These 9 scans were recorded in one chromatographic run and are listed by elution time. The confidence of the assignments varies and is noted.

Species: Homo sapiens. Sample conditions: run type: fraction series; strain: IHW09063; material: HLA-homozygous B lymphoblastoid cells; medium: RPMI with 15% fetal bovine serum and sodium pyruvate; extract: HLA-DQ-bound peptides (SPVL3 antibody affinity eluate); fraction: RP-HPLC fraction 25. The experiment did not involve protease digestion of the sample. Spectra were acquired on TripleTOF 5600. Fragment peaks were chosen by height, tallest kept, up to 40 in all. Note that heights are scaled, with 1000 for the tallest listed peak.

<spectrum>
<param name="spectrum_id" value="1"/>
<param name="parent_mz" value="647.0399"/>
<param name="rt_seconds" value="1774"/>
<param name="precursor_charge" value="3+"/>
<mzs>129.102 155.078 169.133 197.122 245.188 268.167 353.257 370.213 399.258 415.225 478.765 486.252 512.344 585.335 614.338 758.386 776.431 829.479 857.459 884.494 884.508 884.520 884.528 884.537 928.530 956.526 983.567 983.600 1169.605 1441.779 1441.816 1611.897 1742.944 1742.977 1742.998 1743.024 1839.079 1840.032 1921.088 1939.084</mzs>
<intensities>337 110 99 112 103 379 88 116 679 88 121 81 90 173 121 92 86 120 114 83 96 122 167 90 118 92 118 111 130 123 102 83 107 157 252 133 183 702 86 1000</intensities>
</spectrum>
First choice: VPSGKIM(ox)QVVDEKLPGLL
Estimated confidence: probable, 90%
Other candidates: none in contention
Modified residues: oxidation on M7
Chemical formula: C87H151N21O26S
Organism: Homo sapiens
Labelled peaks: a2 (169.133); b2 (197.122); y2 (245.188); LPG internal (268.167); PSGK internal (370.213); y4 (399.258); b9^2+ (478.765); DEKL internal (486.252); y5 (512.344); b8 (857.459); y8 (884.508); a9 (928.530); b9 (956.526); y9 (983.567); y16 (1742.977); y17 (1840.032); precursor (1939.084)

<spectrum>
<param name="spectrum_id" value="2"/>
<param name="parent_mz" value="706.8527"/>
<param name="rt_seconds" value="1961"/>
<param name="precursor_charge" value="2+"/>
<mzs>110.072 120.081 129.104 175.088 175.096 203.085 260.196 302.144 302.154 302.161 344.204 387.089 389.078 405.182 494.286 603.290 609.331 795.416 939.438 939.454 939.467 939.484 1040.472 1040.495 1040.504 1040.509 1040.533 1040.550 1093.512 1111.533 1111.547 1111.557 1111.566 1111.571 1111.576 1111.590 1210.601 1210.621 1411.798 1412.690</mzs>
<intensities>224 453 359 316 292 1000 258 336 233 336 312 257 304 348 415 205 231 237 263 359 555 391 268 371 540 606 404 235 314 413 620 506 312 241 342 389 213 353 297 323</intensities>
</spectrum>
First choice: MAVATGSWDSFLK
Estimated confidence: confident, 99%
Other candidates: none in contention
Modified residues: none
Chemical formula: C64H97N15O19S
Labelled peaks: immonium F (120.081); y1-H2O (129.104); a2 (175.088); b2 (203.085); y2 (260.196); b3 (302.154); y4 (494.286); y5 (609.331); y6 (795.416); y8 (939.454); y9 (1040.504); y10-H2O (1093.512); y10 (1111.547); y11 (1210.601); precursor (1412.690)

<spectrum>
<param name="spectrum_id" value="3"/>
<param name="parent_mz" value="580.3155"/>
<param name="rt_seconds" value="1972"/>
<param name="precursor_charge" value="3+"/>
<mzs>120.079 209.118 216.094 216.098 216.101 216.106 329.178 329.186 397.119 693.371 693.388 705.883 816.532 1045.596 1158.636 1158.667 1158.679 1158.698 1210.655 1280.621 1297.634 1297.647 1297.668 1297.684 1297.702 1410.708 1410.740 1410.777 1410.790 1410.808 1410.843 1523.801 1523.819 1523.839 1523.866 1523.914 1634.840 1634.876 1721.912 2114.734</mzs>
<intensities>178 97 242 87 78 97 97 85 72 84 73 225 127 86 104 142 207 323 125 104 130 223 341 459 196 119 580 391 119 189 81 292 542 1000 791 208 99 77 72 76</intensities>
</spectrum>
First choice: SQLLSFVRDLNQYR
Estimated confidence: probable, 90%
Other candidates: none in contention
Modified residues: none
Chemical formula: C77H123N23O23
Organism: Homo sapiens
Labelled peaks: immonium F (120.079); b2 (216.098); b3 (329.178); y5 (693.371); y11^2+ (705.883); y9 (1210.655); y10-NH3 (1280.621); y10 (1297.668); y11 (1410.740); y12 (1523.839); y13-NH3 (1634.876)

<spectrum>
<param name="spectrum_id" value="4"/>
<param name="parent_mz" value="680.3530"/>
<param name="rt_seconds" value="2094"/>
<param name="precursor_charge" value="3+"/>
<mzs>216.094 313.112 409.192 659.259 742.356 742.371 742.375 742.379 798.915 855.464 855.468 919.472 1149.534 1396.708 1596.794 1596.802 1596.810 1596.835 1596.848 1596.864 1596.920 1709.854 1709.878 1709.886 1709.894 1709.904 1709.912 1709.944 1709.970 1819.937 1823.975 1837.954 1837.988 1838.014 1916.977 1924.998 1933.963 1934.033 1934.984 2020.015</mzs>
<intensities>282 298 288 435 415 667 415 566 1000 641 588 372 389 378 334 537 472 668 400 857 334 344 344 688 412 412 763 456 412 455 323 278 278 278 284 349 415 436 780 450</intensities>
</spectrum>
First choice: NSQLLSFVRDLNQYRAD
Estimated confidence: probable, 90%
Other candidates: none in contention
Modified residues: none
Chemical formula: C88H139N27O29
Organism: Homo sapiens
Labelled peaks: b3-NH3 (313.112); y12^2+ (742.371); y13^2+ (798.915); y14^2+ (855.464); y15^2+ (919.472); y11 (1396.708); y13 (1596.810); y14 (1709.894); y15-H2O (1819.937); y15 (1837.954); y16 (1924.998)

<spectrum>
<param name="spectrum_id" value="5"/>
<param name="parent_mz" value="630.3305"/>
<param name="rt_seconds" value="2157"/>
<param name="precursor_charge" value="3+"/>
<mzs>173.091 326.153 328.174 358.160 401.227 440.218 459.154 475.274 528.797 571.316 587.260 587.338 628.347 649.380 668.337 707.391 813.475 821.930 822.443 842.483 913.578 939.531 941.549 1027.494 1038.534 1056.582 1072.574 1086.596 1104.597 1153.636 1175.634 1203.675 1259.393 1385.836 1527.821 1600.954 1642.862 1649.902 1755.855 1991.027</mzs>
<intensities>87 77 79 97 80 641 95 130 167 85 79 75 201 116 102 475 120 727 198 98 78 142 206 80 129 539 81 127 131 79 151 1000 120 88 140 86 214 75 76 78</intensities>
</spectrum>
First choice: RDKLDTLVDFPINDLD
Estimated confidence: confident, 99%
Other candidates: none in contention
Modified residues: none
Chemical formula: C83H133N21O29
Organism: Homo sapiens
Labelled peaks: PIND internal (440.218); b9^2+ (528.797); b5 (628.347); y6-H2O (668.337); b12^2+ (707.391); b14^2+ (821.930); b14^2+ isotope (822.443); b7 (842.483); b8 (941.549); b9 (1056.582); b10 (1203.675); b13 (1527.821); b14 (1642.862)

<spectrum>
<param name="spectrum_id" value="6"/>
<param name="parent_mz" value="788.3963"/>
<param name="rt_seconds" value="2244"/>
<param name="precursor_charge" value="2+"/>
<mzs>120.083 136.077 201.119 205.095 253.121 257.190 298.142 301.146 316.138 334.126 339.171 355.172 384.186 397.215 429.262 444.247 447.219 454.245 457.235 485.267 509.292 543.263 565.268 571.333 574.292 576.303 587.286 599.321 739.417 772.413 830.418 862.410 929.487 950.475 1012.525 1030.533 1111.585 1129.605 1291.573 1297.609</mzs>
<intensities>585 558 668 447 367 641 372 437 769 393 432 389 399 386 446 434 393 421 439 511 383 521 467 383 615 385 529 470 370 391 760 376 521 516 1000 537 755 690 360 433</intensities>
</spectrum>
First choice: (pyro)-QNLFTKDVTVIEGE
Estimated confidence: probable, 90%
Other candidates: none in contention
Modified residues: cyclisation to pyroglutamate on the N-terminus
Chemical formula: C70H110N16O25
Organism: Homo sapiens
Labelled peaks: immonium F (120.083); y3 (334.126); b3 (339.171); TKDV internal (444.247); y4 (447.219); b5 (587.286); b7 (830.418); b8 (929.487); b9-H2O (1012.525); b9 (1030.533); b10-H2O (1111.585); b10 (1129.605)

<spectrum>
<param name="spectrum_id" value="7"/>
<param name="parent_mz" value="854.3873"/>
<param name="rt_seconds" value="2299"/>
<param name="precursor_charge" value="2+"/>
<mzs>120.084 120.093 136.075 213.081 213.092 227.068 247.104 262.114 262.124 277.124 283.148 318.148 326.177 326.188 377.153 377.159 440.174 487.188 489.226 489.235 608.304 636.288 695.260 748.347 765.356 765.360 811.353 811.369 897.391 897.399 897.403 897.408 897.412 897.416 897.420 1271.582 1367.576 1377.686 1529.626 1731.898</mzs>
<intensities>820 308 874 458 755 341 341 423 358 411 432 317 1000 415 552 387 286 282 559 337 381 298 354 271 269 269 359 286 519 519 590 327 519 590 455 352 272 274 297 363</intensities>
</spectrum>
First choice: FNDYTAVPDLYFEN
Estimated confidence: possible, 60%
Other candidates: another sequence or form [possible, 40%]
Labelled peaks: a1 (120.084); immonium Y (136.075); b2 (262.114); b3 (377.153); PDLY internal (489.235); b6-NH3 (695.260); PDLYFE internal (765.356); b7 (811.369); y7 (897.399)

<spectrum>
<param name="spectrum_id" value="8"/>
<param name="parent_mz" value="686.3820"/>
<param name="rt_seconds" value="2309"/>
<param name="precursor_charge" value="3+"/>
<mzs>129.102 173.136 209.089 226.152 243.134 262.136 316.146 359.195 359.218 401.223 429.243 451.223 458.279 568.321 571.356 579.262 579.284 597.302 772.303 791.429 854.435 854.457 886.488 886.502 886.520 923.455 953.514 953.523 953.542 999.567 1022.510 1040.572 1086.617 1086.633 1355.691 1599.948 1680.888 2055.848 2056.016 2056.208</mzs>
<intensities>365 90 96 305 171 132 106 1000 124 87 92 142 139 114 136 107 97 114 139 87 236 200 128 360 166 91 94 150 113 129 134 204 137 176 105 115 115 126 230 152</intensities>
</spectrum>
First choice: EPIEQKFVSISDLLVPKD
Estimated confidence: probable, 90%
Other candidates: none in contention
Modified residues: none
Chemical formula: C94H153N21O30
Organism: Homo sapiens
Labelled peaks: b2-H2O (209.089); IE internal (243.134); y2 (262.136); y3 (359.195); ISDL internal (429.243); b4-H2O (451.223); y4 (458.279); y5 (571.356); b5-H2O (579.284); b5 (597.302); b14-H2O^2+ (791.429); b7-H2O (854.435); y8 (886.488); b8-H2O (953.514); b17-H2O^2+ (953.542); y9 (999.567); b9-H2O (1040.572); y10 (1086.617); b12-H2O (1355.691); b15-H2O (1680.888)

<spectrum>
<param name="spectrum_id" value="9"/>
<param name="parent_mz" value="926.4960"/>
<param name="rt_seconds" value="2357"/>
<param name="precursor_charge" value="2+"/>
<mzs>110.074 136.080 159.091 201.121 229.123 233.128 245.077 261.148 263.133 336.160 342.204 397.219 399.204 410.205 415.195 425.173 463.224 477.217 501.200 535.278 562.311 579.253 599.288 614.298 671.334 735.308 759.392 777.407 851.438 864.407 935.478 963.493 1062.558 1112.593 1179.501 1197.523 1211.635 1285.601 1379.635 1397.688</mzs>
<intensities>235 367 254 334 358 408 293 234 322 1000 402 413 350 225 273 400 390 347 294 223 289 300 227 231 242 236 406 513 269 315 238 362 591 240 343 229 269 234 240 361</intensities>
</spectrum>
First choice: LDIIWVNTPEHVVPYG
Estimated confidence: probable, 90%
Other candidates: none in contention
Modified residues: none
Chemical formula: C88H130N20O24
Organism: Homo sapiens
Labelled peaks: immonium H (110.074); immonium W (159.091); a2 (201.121); b2 (229.123); y3 (336.160); b3 (342.204); PEHVV internal (562.311); y6 (671.334); y11 (1211.635); y12-H2O (1379.635); y12 (1397.688)